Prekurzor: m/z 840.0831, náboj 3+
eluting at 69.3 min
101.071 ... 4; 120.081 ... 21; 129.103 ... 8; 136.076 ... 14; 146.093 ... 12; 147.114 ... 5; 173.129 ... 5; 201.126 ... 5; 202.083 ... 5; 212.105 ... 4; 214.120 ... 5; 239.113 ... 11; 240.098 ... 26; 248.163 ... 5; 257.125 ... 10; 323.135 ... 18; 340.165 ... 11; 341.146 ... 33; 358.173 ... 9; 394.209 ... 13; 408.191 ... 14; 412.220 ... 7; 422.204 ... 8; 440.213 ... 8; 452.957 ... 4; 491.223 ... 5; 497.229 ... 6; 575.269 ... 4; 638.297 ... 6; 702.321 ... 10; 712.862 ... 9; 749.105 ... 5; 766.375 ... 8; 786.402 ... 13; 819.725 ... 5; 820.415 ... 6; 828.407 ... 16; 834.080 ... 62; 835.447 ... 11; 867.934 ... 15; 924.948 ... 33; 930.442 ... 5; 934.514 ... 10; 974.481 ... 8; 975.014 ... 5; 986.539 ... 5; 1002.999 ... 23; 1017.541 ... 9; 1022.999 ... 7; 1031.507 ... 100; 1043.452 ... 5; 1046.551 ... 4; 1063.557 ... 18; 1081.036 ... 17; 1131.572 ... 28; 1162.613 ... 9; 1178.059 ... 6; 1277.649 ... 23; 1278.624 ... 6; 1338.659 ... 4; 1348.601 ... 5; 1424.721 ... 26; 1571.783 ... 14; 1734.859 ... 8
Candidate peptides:
  QQTVGGVNYFFDVEVGRTIC[+57.0215]TK 99%
Chemical formula: C111H172N30O35S; Monoisotopic mass: 2517.2322 Da; Precursor error: -1.9 ppm; Explained intensity: 78%; Precursor neutral mass: 2517.227 Da
Peak labels: 147.114 -> y(1), 248.163 -> y(2), 408.191 -> y(3), 835.447 -> y(7), 934.514 -> y(8), 1063.557 -> y(9), 1162.613 -> y(10), 1277.649 -> y(11), 1424.721 -> y(12), 712.862 -> y(12)++, 1571.783 -> y(13), 786.402 -> y(13)++, 1734.859 -> y(14), 867.934 -> y(14)++, 924.948 -> y(15)++, 974.481 -> y(16)++, 1002.999 -> y(17)++, 1031.507 -> y(18)++, 1081.036 -> y(19)++, 1131.572 -> y(20)++, 257.125 -> b(2), 358.173 -> b(3), 129.103 -> y(1)-H2O, 1022.999 -> y(18)-NH3++, 239.113 -> b(2)-H2O, 240.098 -> b(2)-NH3, 340.165 -> b(3)-H2O, 341.146 -> b(3)-NH3, 440.213 -> b(4)-NH3, 497.229 -> b(5)-NH3, 766.375 -> b(8)-H2O, 930.442 -> b(9)-NH3, 1178.059 -> b(21)-NH3++, 101.071 -> a(1), 834.080 -> parent-H2O+++, 214.120 -> int. VN, 120.081 -> imm. F, 136.076 -> imm. Y

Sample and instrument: Sample from Homo sapiens. For digestion, trypsin was used. Fragmentation was done with HCD.